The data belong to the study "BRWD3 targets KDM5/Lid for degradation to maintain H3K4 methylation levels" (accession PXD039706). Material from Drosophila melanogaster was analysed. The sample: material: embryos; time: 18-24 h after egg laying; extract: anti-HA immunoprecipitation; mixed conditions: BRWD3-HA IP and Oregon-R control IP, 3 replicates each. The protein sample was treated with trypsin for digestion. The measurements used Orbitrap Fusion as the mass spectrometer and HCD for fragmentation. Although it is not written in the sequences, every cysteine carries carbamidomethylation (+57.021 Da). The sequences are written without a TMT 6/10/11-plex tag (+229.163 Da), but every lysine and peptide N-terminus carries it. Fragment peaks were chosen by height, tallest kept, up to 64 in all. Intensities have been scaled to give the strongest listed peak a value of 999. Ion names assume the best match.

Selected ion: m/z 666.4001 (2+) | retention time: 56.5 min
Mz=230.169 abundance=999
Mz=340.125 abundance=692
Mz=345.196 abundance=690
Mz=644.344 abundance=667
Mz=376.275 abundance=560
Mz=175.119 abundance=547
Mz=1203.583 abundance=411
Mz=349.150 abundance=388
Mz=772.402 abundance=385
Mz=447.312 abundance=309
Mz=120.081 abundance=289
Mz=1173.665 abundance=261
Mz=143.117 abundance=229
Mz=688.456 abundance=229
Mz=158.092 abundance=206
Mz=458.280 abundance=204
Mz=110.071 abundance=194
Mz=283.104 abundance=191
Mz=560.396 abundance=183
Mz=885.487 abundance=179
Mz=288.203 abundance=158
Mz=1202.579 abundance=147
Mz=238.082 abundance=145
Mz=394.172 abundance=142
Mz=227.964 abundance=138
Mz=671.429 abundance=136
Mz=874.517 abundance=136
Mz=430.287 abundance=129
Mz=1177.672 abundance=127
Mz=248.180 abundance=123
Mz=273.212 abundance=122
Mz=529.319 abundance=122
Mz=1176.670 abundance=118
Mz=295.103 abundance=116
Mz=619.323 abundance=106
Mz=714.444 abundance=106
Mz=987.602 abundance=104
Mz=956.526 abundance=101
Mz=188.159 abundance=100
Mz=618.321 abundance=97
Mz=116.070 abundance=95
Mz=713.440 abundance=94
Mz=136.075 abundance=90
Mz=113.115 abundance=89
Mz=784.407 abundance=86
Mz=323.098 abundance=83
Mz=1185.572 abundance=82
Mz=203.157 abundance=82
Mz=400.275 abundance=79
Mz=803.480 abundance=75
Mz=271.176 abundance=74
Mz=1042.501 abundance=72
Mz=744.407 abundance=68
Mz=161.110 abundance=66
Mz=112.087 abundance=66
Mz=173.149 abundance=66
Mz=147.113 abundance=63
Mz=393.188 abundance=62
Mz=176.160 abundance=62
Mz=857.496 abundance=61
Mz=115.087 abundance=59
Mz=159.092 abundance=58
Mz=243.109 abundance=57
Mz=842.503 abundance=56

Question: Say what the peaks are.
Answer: 230.169 -> cleaved tag, 345.196 -> b1, 644.344 -> b4, 376.275 -> y1, 772.402 -> b5, 447.312 -> y2, 688.456 -> y4, 458.280 -> b2, 560.396 -> y3, 885.487 -> b6, 671.429 -> y4-NH3, 874.517 -> y6, 430.287 -> a2, 529.319 -> b3, 987.602 -> y7, 956.526 -> b7, 803.480 -> y5, 744.407 -> a5, 857.496 -> y6-NH3

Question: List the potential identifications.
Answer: DIADQLAK
How sure: very high, 99%
Alternative assignments: none in contention

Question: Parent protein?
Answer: Charged multivesicular body protein 2b (CHMP2B, Q9VRJ5), residues 201 to 208.

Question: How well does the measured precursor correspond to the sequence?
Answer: The calculated m/z comes out at 666.4004, for an error of -0.4 ppm.